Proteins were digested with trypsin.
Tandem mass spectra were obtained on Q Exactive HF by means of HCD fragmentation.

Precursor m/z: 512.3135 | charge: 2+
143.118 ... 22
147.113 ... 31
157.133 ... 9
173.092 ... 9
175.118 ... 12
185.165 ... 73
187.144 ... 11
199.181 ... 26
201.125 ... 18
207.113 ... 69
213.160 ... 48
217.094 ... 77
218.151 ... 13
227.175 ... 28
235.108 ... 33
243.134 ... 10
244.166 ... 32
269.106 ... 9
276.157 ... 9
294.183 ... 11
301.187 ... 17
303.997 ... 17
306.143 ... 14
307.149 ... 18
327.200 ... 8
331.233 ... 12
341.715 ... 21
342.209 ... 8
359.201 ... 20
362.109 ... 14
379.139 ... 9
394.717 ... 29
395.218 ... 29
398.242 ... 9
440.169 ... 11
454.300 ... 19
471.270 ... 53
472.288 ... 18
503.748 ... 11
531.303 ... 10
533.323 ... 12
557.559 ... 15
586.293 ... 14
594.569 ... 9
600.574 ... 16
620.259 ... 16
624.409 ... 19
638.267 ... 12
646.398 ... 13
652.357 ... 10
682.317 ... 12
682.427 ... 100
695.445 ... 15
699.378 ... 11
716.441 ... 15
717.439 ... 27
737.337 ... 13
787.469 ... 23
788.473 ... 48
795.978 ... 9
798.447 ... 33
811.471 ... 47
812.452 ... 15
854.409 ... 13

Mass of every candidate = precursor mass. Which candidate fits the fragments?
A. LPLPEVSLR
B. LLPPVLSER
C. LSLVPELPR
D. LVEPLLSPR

Selected: D, LVEPLLSPR.

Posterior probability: 95%
Fragment ions:
  175.118 y1
  185.165 a2
  213.160 b2
  341.715 y6++
  342.209 b3
  359.201 y3
  472.288 y4
  682.427 y6
  811.471 y7